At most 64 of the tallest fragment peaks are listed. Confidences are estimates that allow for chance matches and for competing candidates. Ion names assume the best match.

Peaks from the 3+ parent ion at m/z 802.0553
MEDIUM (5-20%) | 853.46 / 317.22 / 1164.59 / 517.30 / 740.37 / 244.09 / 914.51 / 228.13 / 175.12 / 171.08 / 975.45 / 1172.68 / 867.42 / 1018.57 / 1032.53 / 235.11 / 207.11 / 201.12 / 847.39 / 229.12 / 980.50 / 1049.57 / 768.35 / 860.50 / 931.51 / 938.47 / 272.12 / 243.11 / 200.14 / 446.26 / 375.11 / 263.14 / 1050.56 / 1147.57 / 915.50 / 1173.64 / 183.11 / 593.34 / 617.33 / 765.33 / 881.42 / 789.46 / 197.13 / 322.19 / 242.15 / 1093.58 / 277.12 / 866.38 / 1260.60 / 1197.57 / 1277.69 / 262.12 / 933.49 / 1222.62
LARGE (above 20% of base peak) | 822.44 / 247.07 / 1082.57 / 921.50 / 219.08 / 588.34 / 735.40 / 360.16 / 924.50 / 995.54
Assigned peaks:
200.14 internal NL-CO
201.12 internal LD-CO
207.11 internal SF-CO
219.08 a2
228.13 internal NL
229.12 internal LD
235.11 internal SF
243.11 internal NQ
244.09 internal DQ
247.07 b2
262.12 internal FN
272.12 internal AAE
317.22 y3
360.16 b3
446.26 y4
517.30 y5
588.34 y6
735.40 y7
822.44 y8
866.38 b7
921.50 y9
1032.53 y10-NH3
1049.57 y10
1147.57 y11-NH3
1164.59 y11
Peptide call: DMLYNQTFNLDQVSFAAEGLK, probability 99%
PTMs: none
Molecular formula: C107H162N26O35S
Calculated monoisotopic mass: 2403.1417 Da
Cleavages seen: 12 of 20
Order not shown by the fragments: D1-M2, Y4-T7, F8-L10, G19-K21

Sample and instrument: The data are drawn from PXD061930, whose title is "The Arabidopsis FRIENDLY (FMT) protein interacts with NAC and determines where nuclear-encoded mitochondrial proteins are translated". The biological source of the sample is Arabidopsis thaliana. Sample details: material: seedlings; time: 8 days growth, 6 h biotin labelling; medium: liquid medium; extract: streptavidin-purified biotinylated proteins, on-bead trypsin digest. Protein cleavage by trypsin. Spectrometer: Q Exactive Plus.